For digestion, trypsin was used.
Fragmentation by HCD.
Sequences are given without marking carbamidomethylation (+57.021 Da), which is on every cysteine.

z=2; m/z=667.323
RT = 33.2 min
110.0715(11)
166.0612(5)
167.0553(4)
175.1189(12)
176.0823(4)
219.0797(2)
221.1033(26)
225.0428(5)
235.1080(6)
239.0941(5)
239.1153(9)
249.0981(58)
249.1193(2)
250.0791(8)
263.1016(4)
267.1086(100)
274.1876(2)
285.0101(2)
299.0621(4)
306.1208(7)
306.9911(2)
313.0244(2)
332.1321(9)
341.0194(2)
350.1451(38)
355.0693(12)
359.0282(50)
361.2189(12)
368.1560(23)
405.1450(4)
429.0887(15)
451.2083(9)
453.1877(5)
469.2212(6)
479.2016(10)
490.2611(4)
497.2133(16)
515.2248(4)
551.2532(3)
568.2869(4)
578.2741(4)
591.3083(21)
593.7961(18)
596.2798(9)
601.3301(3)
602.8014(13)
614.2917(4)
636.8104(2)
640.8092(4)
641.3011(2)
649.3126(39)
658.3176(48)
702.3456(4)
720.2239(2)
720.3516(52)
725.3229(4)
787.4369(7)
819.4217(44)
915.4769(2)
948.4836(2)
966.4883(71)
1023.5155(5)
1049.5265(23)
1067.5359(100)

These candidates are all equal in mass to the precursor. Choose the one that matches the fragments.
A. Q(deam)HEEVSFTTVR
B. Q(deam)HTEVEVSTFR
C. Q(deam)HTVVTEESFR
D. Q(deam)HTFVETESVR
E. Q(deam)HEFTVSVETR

D = Q(deam)HTFVETESVR. Tally of matched b and y ions: 5 for A, 7 for B, 6 for C, 14 for D and 5 for E.

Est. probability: 99%
Matched peaks:
m/z 267.1086: b2+
m/z 1067.5359: y9+
m/z 966.4883: y8+
m/z 249.0981: b2-H2O+
m/z 720.3516: y6+
m/z 658.3176: p-H2O++
m/z 819.4217: y7+
m/z 350.1451: b3-H2O+
m/z 368.1560: b3+
m/z 1049.5265: y9-H2O+
m/z 591.3083: y5+
m/z 593.7961: y10-H2O++
m/z 497.2133: b4-H2O+
m/z 602.8014: y10++
m/z 175.1189: y1+
m/z 361.2189: y3+
m/z 110.0715: H immonium
m/z 596.2798: b5-H2O+
m/z 239.1153: a2+
m/z 250.0791: b2-NH3+
m/z 725.3229: b6-H2O+
m/z 614.2917: b5+
m/z 490.2611: y4+
m/z 515.2248: b4+
m/z 702.3456: y6-H2O+
m/z 274.1876: y2+
m/z 948.4836: y8-H2O+